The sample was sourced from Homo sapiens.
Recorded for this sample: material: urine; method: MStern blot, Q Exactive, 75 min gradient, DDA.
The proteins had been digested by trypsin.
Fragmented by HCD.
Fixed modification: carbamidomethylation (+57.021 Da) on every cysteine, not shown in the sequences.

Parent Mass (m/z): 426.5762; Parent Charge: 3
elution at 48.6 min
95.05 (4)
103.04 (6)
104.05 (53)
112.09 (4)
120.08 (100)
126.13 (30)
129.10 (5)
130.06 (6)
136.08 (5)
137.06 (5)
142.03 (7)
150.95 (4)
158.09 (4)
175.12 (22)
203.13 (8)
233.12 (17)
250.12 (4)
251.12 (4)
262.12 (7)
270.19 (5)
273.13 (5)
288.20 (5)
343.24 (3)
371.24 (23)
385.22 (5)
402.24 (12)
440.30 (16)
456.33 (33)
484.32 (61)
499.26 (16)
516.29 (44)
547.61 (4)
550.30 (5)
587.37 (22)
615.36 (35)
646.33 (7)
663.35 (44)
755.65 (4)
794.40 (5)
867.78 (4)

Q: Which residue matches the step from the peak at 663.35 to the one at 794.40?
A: That is a gap of 131.05, so it matches methionine (M) (residue mass 131.04).

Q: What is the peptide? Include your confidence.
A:
1. RITLMFNNLR, 99%

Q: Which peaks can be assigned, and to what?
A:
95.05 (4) [?]
103.04 (6) [?]
104.05 (53) [M immonium]
112.09 (4) [R-NH3 immonium]
120.08 (100) [F immonium]
126.13 (30) [?]
129.10 (5) [?]
130.06 (6) [?]
136.08 (5) [?]
137.06 (5) [?]
142.03 (7) [?]
150.95 (4) [?]
158.09 (4) [y1-NH3]
175.12 (22) [y1]
203.13 (8) [?]
233.12 (17) [?]
250.12 (4) [?]
251.12 (4) [?]
262.12 (7) [FN internal]
270.19 (5) [b2]
273.13 (5) [?]
288.20 (5) [y2]
343.24 (3) [a3]
371.24 (23) [b3]
385.22 (5) [y3-NH3]
402.24 (12) [y3]
440.30 (16) [?]
456.33 (33) [a4]
484.32 (61) [b4]
499.26 (16) [y4-NH3]
516.29 (44) [y4]
547.61 (4) [?]
550.30 (5) [?]
587.37 (22) [?]
615.36 (35) [b5]
646.33 (7) [y5-NH3]
663.35 (44) [y5]
755.65 (4) [?]
794.40 (5) [y6]
867.78 (4) [?]

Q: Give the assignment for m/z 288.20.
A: Identity of m/z 288.20: y2 - the last 2 residues (LR), charge 1+.

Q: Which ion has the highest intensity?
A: You are looking at F immonium at m/z 120.08, which corresponds to the immonium ion of phenylalanine.